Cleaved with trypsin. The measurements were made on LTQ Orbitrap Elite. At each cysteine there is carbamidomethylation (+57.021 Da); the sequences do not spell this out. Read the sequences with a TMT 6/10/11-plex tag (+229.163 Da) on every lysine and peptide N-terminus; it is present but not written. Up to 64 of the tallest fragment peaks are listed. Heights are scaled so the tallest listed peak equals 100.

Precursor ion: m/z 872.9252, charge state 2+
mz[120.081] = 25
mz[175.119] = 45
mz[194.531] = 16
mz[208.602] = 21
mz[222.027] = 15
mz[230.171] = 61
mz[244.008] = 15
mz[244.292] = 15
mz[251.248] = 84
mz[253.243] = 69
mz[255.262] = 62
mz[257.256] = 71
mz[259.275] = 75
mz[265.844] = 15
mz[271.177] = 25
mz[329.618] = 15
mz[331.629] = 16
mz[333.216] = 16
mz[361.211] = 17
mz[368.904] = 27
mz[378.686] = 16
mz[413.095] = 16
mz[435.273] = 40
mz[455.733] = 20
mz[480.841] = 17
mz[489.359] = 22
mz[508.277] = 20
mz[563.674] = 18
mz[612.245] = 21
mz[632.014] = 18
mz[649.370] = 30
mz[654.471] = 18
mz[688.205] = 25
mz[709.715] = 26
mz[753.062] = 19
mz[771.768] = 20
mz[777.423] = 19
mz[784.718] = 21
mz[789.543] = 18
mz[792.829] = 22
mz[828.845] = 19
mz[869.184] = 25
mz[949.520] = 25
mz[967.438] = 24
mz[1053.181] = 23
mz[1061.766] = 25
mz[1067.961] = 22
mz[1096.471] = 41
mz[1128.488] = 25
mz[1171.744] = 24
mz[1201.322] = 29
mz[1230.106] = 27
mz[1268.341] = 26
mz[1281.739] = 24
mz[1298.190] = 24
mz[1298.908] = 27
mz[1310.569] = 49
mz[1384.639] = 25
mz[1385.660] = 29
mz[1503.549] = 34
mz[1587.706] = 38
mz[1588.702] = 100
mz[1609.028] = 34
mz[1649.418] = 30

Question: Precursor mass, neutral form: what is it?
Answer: M = (m/z − 1.00728) × 2 = 1743.836 Da.

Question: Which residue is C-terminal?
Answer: The residue is arginine (R).

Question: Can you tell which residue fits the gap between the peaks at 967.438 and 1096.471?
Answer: The interval measures 129.033 and matches glutamate (E), residue mass 129.043.

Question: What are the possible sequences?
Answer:
  MFSGEGEEVDFIR - confident, 99%

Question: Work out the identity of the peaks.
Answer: 120.081 -> immonium F; 175.119 -> y1; 230.171 -> cleaved tag; 271.177 -> y2-NH3; 333.216 -> a1; 361.211 -> b1; 435.273 -> y3; 508.277 -> b2; 649.370 -> y5; 967.438 -> b7; 1096.471 -> b8; 1310.569 -> b10; 1384.639 -> y12

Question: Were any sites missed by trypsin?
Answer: The peptide contains none.